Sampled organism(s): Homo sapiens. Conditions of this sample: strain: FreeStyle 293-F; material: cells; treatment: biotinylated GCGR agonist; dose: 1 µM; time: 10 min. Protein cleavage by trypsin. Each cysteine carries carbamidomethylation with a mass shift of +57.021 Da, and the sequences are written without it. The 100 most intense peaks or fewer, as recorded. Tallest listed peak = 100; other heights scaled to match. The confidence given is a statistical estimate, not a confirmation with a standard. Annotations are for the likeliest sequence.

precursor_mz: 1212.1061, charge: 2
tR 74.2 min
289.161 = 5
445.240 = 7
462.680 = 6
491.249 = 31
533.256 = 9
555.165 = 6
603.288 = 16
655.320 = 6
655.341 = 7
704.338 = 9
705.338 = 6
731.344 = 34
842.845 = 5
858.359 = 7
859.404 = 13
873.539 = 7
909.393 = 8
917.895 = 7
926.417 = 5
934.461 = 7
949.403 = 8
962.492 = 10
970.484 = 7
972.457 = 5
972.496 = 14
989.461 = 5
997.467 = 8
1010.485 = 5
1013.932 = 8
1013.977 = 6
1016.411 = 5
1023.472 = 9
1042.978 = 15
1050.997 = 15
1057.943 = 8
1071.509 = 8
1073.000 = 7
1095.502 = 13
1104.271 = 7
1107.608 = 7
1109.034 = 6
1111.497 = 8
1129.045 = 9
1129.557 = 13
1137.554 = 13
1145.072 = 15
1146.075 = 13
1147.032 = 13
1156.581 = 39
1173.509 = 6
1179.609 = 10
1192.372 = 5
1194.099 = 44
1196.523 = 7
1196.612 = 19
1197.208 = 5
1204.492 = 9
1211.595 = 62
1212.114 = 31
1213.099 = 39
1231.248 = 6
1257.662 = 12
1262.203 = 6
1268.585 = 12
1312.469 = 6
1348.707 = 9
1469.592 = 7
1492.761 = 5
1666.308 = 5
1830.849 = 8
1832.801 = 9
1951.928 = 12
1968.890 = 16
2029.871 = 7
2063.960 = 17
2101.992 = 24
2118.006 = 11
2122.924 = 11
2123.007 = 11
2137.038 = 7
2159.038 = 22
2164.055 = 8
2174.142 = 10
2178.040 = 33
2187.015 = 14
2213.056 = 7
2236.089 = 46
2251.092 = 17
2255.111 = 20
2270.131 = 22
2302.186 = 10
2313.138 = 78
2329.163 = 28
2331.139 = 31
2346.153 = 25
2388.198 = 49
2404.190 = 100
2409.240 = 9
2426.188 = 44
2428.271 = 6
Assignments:
y2 +NR: 289.161
y5 +ANE: 603.288
y6 +Q: 731.344
y7 +Q: 859.404
y8 +L: 972.496
y11 +TAL: 1257.662
b5: 704.338
b8 +EVY: 1095.502
y18-H2O^2: 1073.000
b18-NH3: 2118.006
b5 iso1: 705.338
Assignment: FLQEWEVYATALLQQANENR
Probability correct: 90%
Chemical formula: C109H163N29O34; Mass error: +2.4 ppm; Share of listed intensity explained: 9%; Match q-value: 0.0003; Taxon: Homo sapiens; Order not fixed by the main ion series: F1-W5, E6-Y8, T10-L12, A16-E18, N19-R20